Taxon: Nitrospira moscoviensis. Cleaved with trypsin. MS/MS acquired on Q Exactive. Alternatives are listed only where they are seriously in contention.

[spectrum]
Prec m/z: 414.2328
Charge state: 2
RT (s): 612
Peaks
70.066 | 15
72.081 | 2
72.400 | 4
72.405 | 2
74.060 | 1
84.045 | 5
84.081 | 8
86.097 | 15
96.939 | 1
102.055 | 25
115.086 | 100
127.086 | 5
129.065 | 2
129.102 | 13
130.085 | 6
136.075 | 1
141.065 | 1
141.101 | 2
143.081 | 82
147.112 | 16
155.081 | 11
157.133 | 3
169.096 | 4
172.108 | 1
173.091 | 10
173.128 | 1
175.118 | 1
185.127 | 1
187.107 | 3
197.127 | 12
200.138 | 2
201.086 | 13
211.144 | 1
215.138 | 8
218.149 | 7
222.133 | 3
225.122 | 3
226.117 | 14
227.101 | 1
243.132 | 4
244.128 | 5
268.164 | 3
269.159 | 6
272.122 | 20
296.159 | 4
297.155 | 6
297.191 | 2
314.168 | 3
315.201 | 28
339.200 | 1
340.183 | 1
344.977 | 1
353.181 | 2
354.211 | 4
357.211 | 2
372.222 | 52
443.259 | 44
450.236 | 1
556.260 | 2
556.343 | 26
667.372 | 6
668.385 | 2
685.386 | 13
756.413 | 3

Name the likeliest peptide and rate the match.
AAELAGPAK
Confidence: almost certain, 99%

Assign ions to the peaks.
115.09 a2+; 143.08 b2+; 372.22 y4+; 443.26 y5+; 315.20 y3+; 556.34 y6+; 102.06 imm E; 272.12 b3+; 147.11 y1+; 70.07 imm P; 86.10 imm L/I; 226.12 internal AGP; 129.10 y1-H2O+; 685.39 y7+; 201.09 internal AE; 155.08 internal GP; 173.09 internal AE-CO; 84.08 imm K-NH3; 215.14 internal EL-CO; 218.15 y2+; 297.16 internal AGPA; 667.37 y7-H2O+; 130.09 y1-NH3+; 244.13 a3+; 127.09 internal GP-CO; 84.05 imm E-H2O; 243.13 internal EL; 169.10 internal PA; 296.16 internal AEL-H2O; 354.21 y4-H2O+; 314.17 internal AEL; 225.12 internal EL-H2O; 222.13 y5++; 157.13 internal LA-CO; 297.19 y3-H2O+; 200.14 y2-H2O+; 141.10 internal PA-CO; 129.07 internal AG; 339.20 internal LAGP; 185.13 internal LA

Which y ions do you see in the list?
y1, y2, y3, y4, y5, y6 and y7.

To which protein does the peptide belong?
Translation initiation factor IF-2 (infB, A0A0K2GJQ7), residues 611 to 619.

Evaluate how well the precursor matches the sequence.
Theoretical m/z = 414.2347, thus error = -4.6 ppm.

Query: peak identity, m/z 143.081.
The signal at m/z 143.081 corresponds to b2+, namely the first 2 residues (AA), charge 1+.